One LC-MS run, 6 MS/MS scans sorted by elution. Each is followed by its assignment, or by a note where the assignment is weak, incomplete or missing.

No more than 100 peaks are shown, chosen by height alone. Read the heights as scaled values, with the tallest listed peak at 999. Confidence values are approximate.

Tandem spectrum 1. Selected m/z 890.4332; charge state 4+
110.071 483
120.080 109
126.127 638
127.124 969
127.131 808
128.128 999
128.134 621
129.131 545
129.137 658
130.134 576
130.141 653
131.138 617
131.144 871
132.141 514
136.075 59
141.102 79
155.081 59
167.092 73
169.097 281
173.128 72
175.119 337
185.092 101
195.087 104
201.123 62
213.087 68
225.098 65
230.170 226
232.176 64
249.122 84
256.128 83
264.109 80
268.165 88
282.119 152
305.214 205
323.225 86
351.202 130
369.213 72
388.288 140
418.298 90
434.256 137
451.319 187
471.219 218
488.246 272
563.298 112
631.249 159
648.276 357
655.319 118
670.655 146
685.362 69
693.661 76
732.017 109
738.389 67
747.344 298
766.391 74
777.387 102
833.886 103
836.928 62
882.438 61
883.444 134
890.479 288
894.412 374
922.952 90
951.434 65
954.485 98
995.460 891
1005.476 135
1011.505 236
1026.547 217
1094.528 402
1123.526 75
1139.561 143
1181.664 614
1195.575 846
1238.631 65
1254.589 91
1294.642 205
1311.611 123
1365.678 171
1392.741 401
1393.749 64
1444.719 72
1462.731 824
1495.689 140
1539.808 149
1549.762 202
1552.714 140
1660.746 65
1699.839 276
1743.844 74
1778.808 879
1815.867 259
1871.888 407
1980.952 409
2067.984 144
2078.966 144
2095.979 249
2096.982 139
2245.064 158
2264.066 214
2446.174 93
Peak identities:
- H immonium, 110.071
- F immonium, 120.080
- reporter ion, 126.127
- reporter ion, 127.124
- reporter ion, 127.131
- reporter ion, 128.128
- reporter ion, 128.134
- reporter ion, 129.131
- reporter ion, 129.137
- reporter ion, 130.134
- reporter ion, 130.141
- reporter ion, 131.138
- reporter ion, 131.144
- reporter ion, 132.141
- internal-PA-CO, 141.102
- internal-GH-CO, 167.092
- internal-PA, 169.097
- internal-VT-CO, 173.128
- y1, 175.119
- internal-SP, 185.092
- internal-GH, 195.087
- internal-VT, 201.123
- internal-PD, 213.087
- internal-HS, 225.098
- internal-TF, 249.122
- internal-SPA, 256.128
- internal-GHS-H2O, 264.109
- internal-PAV, 268.165
- internal-GHS, 282.119
- tag ion, 305.214
- internal-PAVT, 369.213
- b1, 434.256
- y4-NH3, 471.219
- y4, 488.246
- b2, 563.298
- y5-NH3, 631.249
- y5, 648.276
- b12³⁺, 670.655
- b14³⁺, 732.017
- y6, 747.344
- y7, 894.412
- y8, 995.460
- b12²⁺, 1005.476
- y9, 1094.528
- b5, 1181.664
- y10, 1195.575
- y11, 1294.642
- y12, 1365.678
- y13-H2O, 1444.719
- y13, 1462.731
- y14, 1549.762
- y16, 1743.844
- b10, 1815.867
- b13-H2O, 2078.966
Top candidate: (tmtpro)-EEGEK(tmtpro)PDFC(cam)N(deam)GHSPAVTVTFVC(cam)PSER
ID confidence: fairly confident
Precursor mass error: -0.4 ppm
Share of listed intensity explained: 71%
Neutral mass: 3557.704 Da

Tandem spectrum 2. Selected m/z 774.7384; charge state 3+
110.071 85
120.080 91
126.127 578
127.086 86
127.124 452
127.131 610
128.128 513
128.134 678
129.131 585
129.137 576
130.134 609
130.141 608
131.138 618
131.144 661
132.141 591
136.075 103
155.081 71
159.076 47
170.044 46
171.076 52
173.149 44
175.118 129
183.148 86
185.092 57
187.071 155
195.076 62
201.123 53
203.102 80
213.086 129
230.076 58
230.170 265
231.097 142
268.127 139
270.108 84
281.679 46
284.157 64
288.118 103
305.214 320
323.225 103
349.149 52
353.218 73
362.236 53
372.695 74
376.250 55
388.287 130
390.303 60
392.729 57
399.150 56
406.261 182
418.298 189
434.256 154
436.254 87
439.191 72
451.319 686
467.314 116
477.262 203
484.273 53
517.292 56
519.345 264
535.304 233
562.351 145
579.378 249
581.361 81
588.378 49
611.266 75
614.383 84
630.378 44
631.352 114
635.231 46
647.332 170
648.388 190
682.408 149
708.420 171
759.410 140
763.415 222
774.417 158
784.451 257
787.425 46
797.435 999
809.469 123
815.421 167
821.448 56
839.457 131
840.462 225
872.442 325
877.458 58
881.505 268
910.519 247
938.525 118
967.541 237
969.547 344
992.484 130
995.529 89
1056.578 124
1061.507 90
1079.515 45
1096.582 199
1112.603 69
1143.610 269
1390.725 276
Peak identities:
- reporter ion, 126.127
- reporter ion, 127.124
- reporter ion, 127.131
- reporter ion, 128.128
- reporter ion, 128.134
- reporter ion, 129.131
- reporter ion, 129.137
- reporter ion, 130.134
- reporter ion, 130.141
- reporter ion, 131.138
- reporter ion, 131.144
- reporter ion, 132.141
- Y immonium, 136.075
- internal-GET-H2O, 270.108
- y2-NH3²⁺, 281.679
- internal-GET, 288.118
- tag ion, 305.214
- b1, 406.261
- y1, 451.319
- b2, 519.345
- y2-NH3, 562.351
- y2, 579.378
- b3, 682.408
- y3, 708.420
- b4, 797.435
- y4, 809.469
- b5, 910.519
- b6, 967.541
- y6, 995.529
- b7, 1096.582
Top candidate: (tmtpro)-TLYDLGETEGETEQK(tmtpro) isolated at M+1
ID confidence: confident
Share of listed intensity explained: 58%
Neutral mass: 2321.193 Da (M+1 peak)

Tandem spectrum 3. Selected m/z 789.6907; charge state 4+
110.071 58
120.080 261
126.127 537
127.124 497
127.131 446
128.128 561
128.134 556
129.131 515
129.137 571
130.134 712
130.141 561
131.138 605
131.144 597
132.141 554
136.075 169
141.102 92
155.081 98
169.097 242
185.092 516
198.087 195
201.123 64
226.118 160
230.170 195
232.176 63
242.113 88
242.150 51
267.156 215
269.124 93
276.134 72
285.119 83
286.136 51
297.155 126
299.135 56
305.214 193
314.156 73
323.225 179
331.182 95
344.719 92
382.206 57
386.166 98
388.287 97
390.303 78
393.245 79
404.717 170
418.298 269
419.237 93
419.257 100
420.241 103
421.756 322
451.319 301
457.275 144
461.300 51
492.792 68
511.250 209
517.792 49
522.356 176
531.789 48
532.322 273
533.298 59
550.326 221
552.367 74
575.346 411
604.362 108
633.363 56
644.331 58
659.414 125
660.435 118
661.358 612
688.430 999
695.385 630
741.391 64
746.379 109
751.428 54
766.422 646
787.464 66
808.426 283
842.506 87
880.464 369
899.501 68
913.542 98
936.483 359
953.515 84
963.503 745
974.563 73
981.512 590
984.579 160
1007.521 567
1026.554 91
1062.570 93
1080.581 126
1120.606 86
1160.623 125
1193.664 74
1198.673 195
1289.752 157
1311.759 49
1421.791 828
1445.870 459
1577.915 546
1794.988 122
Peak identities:
- H immonium, 110.071
- F immonium, 120.080
- reporter ion, 126.127
- reporter ion, 127.124
- reporter ion, 127.131
- reporter ion, 128.128
- reporter ion, 128.134
- reporter ion, 129.131
- reporter ion, 129.137
- reporter ion, 130.134
- reporter ion, 130.141
- reporter ion, 131.138
- reporter ion, 131.144
- reporter ion, 132.141
- tag ion, 305.214
- b1, 419.257
- y1, 451.319
- y2, 522.356
- b2, 533.298
- b3-H2O, 644.331
- b15-NH3²⁺, 963.503
- b7, 1062.570
Top candidate: (tmtpro)-NNETSVIHSLPFGELLAGHRRAK(tmtpro) isolated at M+1
ID confidence: doubtful
Neutral mass: 3154.734 Da (M+1 peak)

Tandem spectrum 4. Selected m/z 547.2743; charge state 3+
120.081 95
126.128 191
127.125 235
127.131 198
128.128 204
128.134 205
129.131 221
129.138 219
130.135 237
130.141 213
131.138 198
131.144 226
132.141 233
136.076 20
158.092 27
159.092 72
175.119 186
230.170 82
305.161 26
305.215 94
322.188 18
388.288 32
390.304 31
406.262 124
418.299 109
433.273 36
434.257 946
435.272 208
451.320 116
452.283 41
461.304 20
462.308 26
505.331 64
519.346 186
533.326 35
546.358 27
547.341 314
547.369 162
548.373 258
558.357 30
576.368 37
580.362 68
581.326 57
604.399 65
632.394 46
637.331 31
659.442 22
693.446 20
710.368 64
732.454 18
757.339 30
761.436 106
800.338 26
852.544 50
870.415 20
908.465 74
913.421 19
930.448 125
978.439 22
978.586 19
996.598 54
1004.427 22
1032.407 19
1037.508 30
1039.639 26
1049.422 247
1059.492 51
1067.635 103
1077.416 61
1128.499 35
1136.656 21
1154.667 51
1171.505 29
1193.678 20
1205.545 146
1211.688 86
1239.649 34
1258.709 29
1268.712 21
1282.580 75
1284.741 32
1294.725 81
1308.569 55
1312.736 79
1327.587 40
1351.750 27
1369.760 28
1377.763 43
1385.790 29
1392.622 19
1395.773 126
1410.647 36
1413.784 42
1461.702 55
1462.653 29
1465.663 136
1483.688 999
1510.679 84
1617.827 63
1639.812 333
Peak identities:
- F immonium, 120.081
- reporter ion, 126.128
- reporter ion, 127.125
- reporter ion, 127.131
- reporter ion, 128.128
- reporter ion, 128.134
- reporter ion, 129.131
- reporter ion, 129.138
- reporter ion, 130.135
- reporter ion, 130.141
- reporter ion, 131.138
- reporter ion, 131.144
- reporter ion, 132.141
- y1-NH3, 158.092
- y1, 175.119
- y2-NH3, 305.161
- tag ion, 305.215
- y2, 322.188
- y3, 435.272
- b1, 452.283
- b2, 581.326
- y7, 908.465
- y8, 1059.492
- y9-NH3, 1171.505
- b7, 1205.545
- precursor, 1639.812
Top candidate: (tmtpro)-FEELNMDLFR and a sodium ion in place of a proton (+21.982 Da), position not fixed by the fragments
ID confidence: tentative
Neutral mass: 1638.801 Da

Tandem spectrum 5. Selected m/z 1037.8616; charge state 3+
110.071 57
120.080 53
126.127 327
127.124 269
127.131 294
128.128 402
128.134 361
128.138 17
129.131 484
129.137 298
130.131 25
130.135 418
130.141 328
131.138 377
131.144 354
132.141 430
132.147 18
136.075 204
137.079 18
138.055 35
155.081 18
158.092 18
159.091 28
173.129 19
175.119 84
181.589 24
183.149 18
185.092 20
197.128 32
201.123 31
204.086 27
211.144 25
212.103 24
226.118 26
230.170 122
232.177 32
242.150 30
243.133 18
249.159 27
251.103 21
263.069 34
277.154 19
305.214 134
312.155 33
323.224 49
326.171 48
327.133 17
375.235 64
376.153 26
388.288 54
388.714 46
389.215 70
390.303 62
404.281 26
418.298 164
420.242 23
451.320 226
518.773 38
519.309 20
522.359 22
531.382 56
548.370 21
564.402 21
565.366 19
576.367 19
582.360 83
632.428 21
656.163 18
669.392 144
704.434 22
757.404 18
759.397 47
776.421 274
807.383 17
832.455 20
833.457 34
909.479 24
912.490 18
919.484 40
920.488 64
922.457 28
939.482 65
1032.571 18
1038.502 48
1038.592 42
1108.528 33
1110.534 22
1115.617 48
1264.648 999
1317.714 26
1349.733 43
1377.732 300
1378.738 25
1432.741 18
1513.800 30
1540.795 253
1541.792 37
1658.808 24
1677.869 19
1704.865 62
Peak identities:
- reporter ion, 126.127
- reporter ion, 127.124
- reporter ion, 127.131
- reporter ion, 128.128
- reporter ion, 128.134
- reporter ion, 128.138
- reporter ion, 129.131
- reporter ion, 129.137
- reporter ion, 130.131
- reporter ion, 130.135
- reporter ion, 130.141
- reporter ion, 131.138
- reporter ion, 131.144
- reporter ion, 132.141
- reporter ion, 132.147
- Y immonium, 136.075
- Y immonium 13C, 137.079
- internal-LS-CO, 173.129
- internal-PI-CO, 183.149
- internal-LS, 201.123
- internal-PI, 211.144
- internal-LY-CO, 249.159
- internal-SY, 251.103
- internal-M(ox)D, 263.069
- internal-LY, 277.154
- tag ion, 305.214
- internal-PID, 326.171
- internal-YY, 327.133
- internal-LM(ox)D, 376.153
- b4²⁺, 388.714
- b4²⁺ 13C, 389.215
- y1, 451.320
- b6²⁺, 518.773
- y2, 582.360
- y3, 669.392
- b4-NH3, 759.397
- b4, 776.421
- y4, 832.455
- y4 13C, 833.457
- y5, 919.484
- y5 13C, 920.488
- b5-NH3, 922.457
- b5, 939.482
- y6, 1032.571
- b8, 1264.648
- a9, 1349.733
- b9, 1377.732
- b9 13C, 1378.738
- b10, 1540.795
- b10 13C, 1541.792
Top candidate: (tmtpro)-RAEDYPIDLYYLM(ox)DLSYSMK(tmtpro) isolated at M+1
ID confidence: confident
Share of listed intensity explained: 81%
Neutral mass: 3110.563 Da (M+1 peak)

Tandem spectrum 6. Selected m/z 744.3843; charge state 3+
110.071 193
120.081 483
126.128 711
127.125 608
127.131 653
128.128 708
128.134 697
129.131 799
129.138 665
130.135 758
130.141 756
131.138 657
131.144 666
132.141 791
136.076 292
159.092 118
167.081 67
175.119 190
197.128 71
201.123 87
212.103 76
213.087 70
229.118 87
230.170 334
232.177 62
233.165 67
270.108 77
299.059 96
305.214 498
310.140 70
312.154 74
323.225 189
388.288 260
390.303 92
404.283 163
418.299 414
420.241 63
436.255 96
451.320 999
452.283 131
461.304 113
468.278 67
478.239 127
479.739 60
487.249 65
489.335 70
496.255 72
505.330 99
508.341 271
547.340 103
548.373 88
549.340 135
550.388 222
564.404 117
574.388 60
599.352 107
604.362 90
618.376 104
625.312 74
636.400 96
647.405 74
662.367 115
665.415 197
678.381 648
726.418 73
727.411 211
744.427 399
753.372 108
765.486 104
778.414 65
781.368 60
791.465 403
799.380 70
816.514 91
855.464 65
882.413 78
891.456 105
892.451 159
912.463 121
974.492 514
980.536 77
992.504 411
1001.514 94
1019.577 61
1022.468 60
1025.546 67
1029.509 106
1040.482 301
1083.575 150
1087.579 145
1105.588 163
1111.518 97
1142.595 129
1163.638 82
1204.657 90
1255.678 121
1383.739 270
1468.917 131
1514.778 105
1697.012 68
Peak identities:
- F immonium, 120.081
- reporter ion, 126.128
- reporter ion, 127.125
- reporter ion, 127.131
- reporter ion, 128.128
- reporter ion, 128.134
- reporter ion, 129.131
- reporter ion, 129.138
- reporter ion, 130.135
- reporter ion, 130.141
- reporter ion, 131.138
- reporter ion, 131.144
- reporter ion, 132.141
- y1, 175.119
- tag ion, 305.214
- b1, 436.255
- y4, 478.239
- b2, 549.340
- y5, 625.312
- b3, 678.381
- y6, 753.372
- b4, 791.465
- y7, 882.413
- b6, 1019.577
- y9-H2O, 1022.468
- y9, 1040.482
- y10, 1111.518
Top candidate: (tmtpro)-MLEILDTAGTEQFTAMR
ID confidence: confident
Precursor mass error: +0.6 ppm
Share of listed intensity explained: 53%
Neutral mass: 2230.131 Da
Specificity: one end was not made by the enzyme

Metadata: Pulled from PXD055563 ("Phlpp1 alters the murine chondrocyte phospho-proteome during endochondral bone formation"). Sample source (organism): Mus musculus. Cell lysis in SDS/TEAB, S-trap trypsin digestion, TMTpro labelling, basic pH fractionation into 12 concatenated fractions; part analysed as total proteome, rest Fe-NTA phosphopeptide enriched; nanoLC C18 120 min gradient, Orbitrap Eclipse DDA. Sample conditions: material: chondrocytes; extract: total protein (unenriched); fraction: 06. Proteolysis: trypsin.